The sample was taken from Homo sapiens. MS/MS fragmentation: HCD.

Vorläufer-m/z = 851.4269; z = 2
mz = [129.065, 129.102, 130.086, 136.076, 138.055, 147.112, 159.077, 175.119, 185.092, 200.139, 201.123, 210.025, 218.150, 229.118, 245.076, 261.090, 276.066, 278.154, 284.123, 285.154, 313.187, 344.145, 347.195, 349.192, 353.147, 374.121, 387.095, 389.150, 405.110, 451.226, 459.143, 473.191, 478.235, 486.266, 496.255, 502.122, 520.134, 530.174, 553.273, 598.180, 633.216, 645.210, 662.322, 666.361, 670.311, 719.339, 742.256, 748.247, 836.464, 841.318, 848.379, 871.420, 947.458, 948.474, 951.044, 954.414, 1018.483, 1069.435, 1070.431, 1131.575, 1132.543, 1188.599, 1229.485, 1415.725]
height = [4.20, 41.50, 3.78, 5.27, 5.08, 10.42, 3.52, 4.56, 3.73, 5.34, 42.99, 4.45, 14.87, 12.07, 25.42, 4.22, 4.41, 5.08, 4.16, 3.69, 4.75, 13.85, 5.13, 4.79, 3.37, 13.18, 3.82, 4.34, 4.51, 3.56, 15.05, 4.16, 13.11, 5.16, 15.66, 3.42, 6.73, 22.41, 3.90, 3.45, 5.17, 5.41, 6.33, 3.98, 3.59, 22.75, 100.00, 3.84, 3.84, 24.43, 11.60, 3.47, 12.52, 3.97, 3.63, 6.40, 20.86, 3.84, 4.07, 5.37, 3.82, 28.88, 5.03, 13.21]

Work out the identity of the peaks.
278.154 [y2]; 349.192 [y3]; 478.235 [y4]; 662.322 [y6]; 719.339 [y7]; 848.379 [y8]; 947.458 [y9]; 1018.483 [y10]; 1131.575 [y11]; 1188.599 [y12]; 1415.725 [y15]; 129.065 [b2]; 496.255 [b7-18]; 553.273 [b8-18]; 666.361 [b9-18]; 836.464 [b11-18]; 284.123 [internal EGP]

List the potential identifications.
GAGTGGLGLAVEGPSEAKM (0.99)

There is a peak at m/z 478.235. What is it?
You are looking at y4 at m/z 478.235, which corresponds to the last 4 residues (EAKM), charge 1+.